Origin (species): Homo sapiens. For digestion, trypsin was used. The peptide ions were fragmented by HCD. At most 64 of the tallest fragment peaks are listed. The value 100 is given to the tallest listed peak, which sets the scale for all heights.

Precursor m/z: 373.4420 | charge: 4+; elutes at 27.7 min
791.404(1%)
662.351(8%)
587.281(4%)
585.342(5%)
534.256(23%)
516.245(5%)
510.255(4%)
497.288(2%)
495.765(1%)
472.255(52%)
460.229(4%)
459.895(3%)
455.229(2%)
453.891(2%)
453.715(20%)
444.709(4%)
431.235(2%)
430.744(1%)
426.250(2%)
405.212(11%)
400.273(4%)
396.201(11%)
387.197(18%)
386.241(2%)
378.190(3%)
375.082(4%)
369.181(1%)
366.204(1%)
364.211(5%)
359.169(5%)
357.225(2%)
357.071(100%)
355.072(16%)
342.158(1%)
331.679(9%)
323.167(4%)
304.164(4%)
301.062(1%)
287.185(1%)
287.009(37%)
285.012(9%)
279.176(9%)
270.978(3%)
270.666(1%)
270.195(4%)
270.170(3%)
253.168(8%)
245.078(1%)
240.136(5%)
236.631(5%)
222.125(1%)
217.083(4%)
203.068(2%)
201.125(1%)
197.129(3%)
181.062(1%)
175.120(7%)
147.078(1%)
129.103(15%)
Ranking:
#1 LRSDLDEKETER, near certain, 99%
Formula: C60H103N19O25
Theoretical neutral mass: 1489.7372 Da
Precursor mass error: +1.1 ppm
Intensity explained: 44%
Backbone bonds with an ion: 11 of 11
From protein: Cytospin-A (SPECC1L, Q69YQ0)
Species: Homo sapiens
Observed mass: 1489.739 Da
Order not shown by the fragments: none
Matched peaks: y1+ 175.12, int SD 203.07, int DE-CO 217.08, b4++ 236.63, int DE 245.08, b2-NH3+ 253.17, b2+ 270.20, y2+ 304.16, y5-NH3++ 323.17, y5++ 331.68, b3+ 357.23, int RSD 359.17, y6++ 396.20, y3+ 405.21, y7-H2O++ 444.71, y7++ 453.72, b4-NH3+ 455.23, y11+++ 459.90, y11+++ 13C 460.23, b4+ 472.26, y8++ 510.26, y4-H2O+ 516.25, y4+ 534.26, b5+ 585.34, y5+ 662.35